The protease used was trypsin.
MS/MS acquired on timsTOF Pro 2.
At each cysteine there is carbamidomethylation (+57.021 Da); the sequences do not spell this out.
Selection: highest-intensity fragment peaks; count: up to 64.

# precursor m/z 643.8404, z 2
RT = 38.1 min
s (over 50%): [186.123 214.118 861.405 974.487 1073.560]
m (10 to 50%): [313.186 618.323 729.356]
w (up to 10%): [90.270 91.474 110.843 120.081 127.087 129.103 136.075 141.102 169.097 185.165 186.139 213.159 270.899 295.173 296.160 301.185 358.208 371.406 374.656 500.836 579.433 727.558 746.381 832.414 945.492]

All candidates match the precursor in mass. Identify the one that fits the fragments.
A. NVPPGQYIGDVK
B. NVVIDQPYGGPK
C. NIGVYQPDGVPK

Choose B, NVVIDQPYGGPK.

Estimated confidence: 99%
What each peak is: a2 186.12; y10 1073.56; y9 974.49; y8 861.41; b2 214.12; y6 618.32; b3 313.19; y7-NH3 729.36; internal VI-CO 185.17; y7 746.38; y4 358.21; internal VI 213.16; b3-NH3 296.16; b3-H2O 295.17; y3 301.19; y1-H2O 129.10; Y immonium 136.08